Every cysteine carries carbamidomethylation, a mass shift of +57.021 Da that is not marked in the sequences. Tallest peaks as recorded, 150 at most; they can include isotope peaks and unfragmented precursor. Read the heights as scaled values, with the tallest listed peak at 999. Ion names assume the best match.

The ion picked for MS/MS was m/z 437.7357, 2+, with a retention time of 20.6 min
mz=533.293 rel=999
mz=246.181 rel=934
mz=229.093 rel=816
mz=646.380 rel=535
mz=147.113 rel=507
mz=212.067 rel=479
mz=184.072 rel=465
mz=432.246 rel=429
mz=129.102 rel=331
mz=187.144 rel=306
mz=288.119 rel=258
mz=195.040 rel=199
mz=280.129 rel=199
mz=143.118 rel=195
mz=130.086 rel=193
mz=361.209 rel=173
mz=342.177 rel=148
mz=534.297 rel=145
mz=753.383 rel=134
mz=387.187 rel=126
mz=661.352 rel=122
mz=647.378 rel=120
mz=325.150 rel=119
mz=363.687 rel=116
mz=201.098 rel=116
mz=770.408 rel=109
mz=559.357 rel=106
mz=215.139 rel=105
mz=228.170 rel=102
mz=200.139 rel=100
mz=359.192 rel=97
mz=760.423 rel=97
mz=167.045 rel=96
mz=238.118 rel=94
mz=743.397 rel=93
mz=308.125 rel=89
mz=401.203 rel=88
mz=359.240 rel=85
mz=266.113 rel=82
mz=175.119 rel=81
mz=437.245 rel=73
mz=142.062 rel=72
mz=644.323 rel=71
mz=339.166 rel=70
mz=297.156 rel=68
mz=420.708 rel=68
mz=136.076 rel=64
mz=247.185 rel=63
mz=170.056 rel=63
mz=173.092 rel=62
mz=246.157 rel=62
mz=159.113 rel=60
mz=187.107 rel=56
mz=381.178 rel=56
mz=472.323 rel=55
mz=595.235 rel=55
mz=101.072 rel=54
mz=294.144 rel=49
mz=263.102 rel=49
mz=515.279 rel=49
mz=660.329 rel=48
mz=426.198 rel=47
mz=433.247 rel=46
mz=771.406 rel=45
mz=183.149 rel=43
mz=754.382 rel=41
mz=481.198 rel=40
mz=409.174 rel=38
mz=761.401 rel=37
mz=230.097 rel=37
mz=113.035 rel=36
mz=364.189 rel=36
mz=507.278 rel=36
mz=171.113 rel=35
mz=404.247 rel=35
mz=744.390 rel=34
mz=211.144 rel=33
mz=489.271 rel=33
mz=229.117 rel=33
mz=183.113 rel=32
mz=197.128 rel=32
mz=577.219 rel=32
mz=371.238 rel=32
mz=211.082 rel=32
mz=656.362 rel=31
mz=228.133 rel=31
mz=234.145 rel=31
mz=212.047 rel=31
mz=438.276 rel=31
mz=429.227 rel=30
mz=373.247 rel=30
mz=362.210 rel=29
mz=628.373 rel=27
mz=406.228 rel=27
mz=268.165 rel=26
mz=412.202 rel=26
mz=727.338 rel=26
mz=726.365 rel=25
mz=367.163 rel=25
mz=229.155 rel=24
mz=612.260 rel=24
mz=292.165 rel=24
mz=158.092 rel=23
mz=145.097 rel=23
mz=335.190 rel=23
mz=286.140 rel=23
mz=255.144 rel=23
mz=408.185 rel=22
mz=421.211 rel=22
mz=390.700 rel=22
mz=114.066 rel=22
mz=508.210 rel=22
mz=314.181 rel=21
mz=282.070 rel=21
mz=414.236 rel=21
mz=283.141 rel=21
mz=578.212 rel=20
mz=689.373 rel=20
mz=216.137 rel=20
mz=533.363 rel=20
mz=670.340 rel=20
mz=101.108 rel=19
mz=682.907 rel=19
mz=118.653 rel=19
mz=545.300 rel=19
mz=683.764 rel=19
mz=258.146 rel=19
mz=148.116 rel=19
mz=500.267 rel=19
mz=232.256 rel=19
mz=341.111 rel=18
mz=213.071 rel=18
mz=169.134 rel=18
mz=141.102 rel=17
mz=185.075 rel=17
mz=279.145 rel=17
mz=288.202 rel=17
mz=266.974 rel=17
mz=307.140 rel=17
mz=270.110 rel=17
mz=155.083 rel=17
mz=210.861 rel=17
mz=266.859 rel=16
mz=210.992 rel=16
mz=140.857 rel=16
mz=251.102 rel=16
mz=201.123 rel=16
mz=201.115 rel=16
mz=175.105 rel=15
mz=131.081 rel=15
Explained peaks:
* 147.113 = y1
* 246.181 = y2
* 361.209 = y3
* 432.246 = y4
* 533.293 = y5
* 646.380 = y6
* 760.423 = y7
* 229.093 = b2
* 342.177 = b3
* 129.102 = y1-H2O
* 130.086 = y1-NH3
* 228.170 = y2-H2O
* 229.155 = y2-NH3
* 414.236 = y4-H2O
* 515.279 = y5-H2O
* 258.146 = y5-H2O 2+
* 628.373 = y6-H2O
* 743.397 = y7-NH3
* 211.082 = b2-H2O
* 212.067 = b2-NH3
* 325.150 = b3-NH3
* 426.198 = b4-NH3
* 612.260 = b6-NH3
* 201.098 = a2
* 314.181 = a3
* 145.097 = int TA-CO
* 155.083 = int TA-H2O
* 173.092 = int TA
* 187.144 = int IT-CO
* 197.128 = int IT-H2O
* 200.139 = int NI-CO
* 215.139 = int IT
* 228.133 = int NI
* 270.110 = int TAD-H2O
* 286.140 = int ADV
* 288.119 = int TAD
* 387.187 = int TADV
* 401.203 = int ITAD
* 101.108 = imm(K)
* 148.116 = y1 isotope
* 213.071 = b2-NH3 isotope
* 230.097 = b2 isotope
* 247.185 = y2 isotope
* 362.210 = y3 isotope
* 433.247 = y4 isotope
* 534.297 = y5 isotope
* 647.378 = y6 isotope
First choice: NNITADVK (almost certain)
Chemical formula: C36H63N11O14; Backbone bonds with an ion: 7 of 7; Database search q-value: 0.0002; Stretches of unproven order: none

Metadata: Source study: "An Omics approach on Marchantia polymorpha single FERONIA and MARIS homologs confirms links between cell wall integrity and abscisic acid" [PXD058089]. This sample is of Marchantia polymorpha origin. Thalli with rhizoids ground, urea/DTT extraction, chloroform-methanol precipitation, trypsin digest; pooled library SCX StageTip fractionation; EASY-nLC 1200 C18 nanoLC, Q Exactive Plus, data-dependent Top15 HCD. Recorded for this sample: run type: fraction series; material: thallus with rhizoids; pooled conditions: Tak-1, Tak-2, Mpfer-1, Mpmri-1; extract: strong cation exchange fractionation; fraction: SCX fraction 5. Enzyme used for proteolysis: trypsin. Instrument: Q Exactive Plus (fragmentation by HCD).